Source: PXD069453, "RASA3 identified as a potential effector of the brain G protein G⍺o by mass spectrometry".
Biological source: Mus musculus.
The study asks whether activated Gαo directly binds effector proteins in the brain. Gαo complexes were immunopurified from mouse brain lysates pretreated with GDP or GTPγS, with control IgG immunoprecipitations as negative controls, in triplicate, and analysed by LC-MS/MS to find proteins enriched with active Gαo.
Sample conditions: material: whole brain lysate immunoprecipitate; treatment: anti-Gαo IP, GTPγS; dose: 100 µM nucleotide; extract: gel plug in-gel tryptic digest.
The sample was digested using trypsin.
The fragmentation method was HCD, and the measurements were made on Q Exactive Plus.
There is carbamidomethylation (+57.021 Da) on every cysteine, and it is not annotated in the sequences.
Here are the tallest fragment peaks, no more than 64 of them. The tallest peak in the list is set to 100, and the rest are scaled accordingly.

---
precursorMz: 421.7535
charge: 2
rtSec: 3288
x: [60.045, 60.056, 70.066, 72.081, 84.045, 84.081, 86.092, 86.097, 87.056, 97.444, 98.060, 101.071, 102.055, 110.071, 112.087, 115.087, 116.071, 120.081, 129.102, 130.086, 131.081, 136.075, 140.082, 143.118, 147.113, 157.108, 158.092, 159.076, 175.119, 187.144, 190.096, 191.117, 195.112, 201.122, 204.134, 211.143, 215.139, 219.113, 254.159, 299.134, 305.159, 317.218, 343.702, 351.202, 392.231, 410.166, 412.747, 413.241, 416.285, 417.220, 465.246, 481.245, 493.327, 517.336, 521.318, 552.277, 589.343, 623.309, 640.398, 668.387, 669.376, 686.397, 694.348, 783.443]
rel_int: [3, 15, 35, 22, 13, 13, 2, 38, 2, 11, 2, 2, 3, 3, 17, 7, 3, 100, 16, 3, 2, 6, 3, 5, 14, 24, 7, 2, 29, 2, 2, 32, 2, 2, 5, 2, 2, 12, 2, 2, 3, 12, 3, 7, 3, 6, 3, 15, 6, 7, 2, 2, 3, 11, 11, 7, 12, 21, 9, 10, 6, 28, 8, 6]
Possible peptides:
- RPPGLFR: 90%
PTMs: none
Formula: C39H63N13O8
Monoisotopic mass: 841.4923 Da
Mass error: +0.2 ppm
Share of listed intensity explained: 52%
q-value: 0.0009
Protein match: G protein-regulated inducer of neurite outgrowth 1 (Gprin1, Q3UNH4)
Location: 906-912
Order taken from the database: P3-L5
Ions assigned: {"70.066": "Imm-P", "86.097": "Imm-L/I", "112.087": "Imm-R-NH3", "120.081": "Imm-F", "157.108": "y1-H2O", "158.092": "y1-NH3", "175.119": "y1", "195.112": "int(PP)", "254.159": "b2", "305.159": "y2-NH3", "343.702": "y6^2+", "412.747": "precursor-H2O^2+", "413.241": "precursor-NH3^2+", "493.327": "a5", "521.318": "b5", "589.343": "y5", "668.387": "b6", "669.376": "y6-NH3", "686.397": "y6"}